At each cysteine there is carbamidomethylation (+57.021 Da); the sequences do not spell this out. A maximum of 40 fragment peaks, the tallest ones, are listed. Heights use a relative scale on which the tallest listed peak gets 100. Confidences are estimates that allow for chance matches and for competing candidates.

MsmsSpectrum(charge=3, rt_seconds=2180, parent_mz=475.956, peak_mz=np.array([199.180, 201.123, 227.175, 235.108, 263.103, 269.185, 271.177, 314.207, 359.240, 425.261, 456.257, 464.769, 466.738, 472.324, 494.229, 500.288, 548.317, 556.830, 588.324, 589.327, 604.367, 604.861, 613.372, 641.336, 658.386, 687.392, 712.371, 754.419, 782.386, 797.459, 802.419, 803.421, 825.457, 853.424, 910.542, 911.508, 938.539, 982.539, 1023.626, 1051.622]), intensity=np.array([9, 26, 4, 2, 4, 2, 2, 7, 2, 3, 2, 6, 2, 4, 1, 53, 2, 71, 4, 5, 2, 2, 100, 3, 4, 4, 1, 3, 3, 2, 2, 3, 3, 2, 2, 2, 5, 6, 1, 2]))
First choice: SLLIANRGEIALR (prob. 99%)
Intensity explained: 85%; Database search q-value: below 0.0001; Taxon: Chaetomium thermophilum; Observed mass: 1424.846 Da; Residues the ladder does not order: S1-L2, N6-R7, G8-E9, A11-R13
What each peak is:
mz,ion
199.180,int LL-CO
201.123,b2
227.175,int LL
271.177,y2-NH3
314.207,b3
359.240,y3
456.257,y8-NH3++
464.769,y8++
472.324,y4
500.288,y9++
548.317,y10-NH3++
556.830,y10++
604.367,y11-H2O++
604.861,y11-NH3++
613.372,y11++
658.386,y6
797.459,y7-NH3
911.508,y8-NH3
982.539,y9-NH3

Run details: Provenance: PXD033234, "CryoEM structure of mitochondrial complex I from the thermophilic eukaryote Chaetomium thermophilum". The sample was taken from Thermochaetoides thermophila. Sample conditions: material: purified mitochondrial complex I. Digested with trypsin. Tandem mass spectra were obtained on Orbitrap Fusion Lumos by means of HCD fragmentation.